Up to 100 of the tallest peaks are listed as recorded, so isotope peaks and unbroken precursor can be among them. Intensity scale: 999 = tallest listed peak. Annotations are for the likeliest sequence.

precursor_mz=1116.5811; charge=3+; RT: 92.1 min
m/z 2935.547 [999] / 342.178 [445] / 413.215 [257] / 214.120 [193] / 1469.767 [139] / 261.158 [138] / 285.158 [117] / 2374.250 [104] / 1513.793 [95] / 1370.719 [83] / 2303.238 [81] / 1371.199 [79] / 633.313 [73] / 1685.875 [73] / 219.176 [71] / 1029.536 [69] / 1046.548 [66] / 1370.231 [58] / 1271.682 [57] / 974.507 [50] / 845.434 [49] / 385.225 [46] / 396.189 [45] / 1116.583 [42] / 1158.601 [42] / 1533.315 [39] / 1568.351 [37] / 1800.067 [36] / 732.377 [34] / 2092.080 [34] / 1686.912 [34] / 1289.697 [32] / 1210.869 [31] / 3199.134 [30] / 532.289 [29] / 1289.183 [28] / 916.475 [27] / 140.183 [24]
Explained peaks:
* 261.16 = y2
* 532.29 = y4
* 845.43 = y8
* 916.48 = y9
* 1029.54 = y10
* 1158.60 = y11
* 1271.68 = y12
* 1513.79 = y14
* 1685.88 = y16
* 2303.24 = y21
* 2374.25 = y22
* 1370.23 = y25^2
* 2935.55 = y27
* 214.12 = b2
* 285.16 = b3
* 342.18 = b4
* 413.22 = b5
* 385.23 = a5
* 1116.58 = p^3
* 633.31 = PVYMAA internal
Leading candidate: (+57.02)-VGAGAPVYMAAVLEYLTAEILELAGNAARDNK
P(correct): 70%
Close rivals: none in contention
Measured neutral mass: 3346.721 Da

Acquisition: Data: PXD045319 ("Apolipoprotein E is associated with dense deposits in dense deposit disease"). The material is from Homo sapiens. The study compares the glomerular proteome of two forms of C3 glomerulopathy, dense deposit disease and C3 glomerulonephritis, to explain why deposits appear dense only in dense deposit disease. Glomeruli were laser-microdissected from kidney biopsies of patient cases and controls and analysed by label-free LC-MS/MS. Conditions of this sample: material: laser-microdissected glomeruli (FFPE kidney biopsy); clinical group: dense deposit disease. The digesting enzyme was trypsin.